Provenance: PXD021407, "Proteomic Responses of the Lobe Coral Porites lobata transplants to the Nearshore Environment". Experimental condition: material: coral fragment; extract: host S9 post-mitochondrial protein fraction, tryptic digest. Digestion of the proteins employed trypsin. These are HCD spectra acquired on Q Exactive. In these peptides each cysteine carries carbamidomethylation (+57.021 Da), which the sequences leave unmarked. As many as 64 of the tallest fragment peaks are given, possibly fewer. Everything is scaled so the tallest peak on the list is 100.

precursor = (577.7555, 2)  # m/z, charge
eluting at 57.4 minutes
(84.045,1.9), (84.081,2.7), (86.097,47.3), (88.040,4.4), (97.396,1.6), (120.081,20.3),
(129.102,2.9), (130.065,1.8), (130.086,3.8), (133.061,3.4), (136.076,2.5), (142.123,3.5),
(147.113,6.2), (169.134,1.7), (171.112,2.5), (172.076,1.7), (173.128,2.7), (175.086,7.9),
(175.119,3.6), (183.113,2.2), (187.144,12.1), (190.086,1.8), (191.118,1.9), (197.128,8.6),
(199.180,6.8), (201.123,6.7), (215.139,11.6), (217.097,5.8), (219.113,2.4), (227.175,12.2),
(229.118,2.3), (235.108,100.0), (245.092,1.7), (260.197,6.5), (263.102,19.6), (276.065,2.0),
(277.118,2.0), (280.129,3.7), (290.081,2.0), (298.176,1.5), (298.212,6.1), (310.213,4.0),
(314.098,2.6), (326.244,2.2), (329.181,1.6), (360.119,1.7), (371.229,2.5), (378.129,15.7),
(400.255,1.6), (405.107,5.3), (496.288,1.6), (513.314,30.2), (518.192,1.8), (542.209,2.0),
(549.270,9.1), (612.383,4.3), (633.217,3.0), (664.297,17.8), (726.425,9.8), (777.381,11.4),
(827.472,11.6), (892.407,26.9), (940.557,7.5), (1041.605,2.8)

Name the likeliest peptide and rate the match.
* DFDIDCELK: 99%

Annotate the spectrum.
imm. E-H2O at 84.045, imm. K-NH3 at 84.081, imm. L/I at 86.097, a1 at 88.040, imm. F at 120.081, y1-H2O at 129.102, y1-NH3 at 130.086, y1 at 147.113, internal DI-CO at 201.123, internal DI at 229.118, a2 at 235.108, b2-H2O at 245.092, y2 at 260.197, b2 at 263.102, internal DC at 276.065, internal CE at 290.081, b3-H2O at 360.119, y3-H2O at 371.229, b3 at 378.129, internal DCE at 405.107, internal IDCE at 518.192, y4 at 549.270, y5 at 664.297, y6 at 777.381, y7 at 892.407

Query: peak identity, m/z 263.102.
The m/z 263.102 peak is b2, meaning the first 2 residues (DF), charge 1+.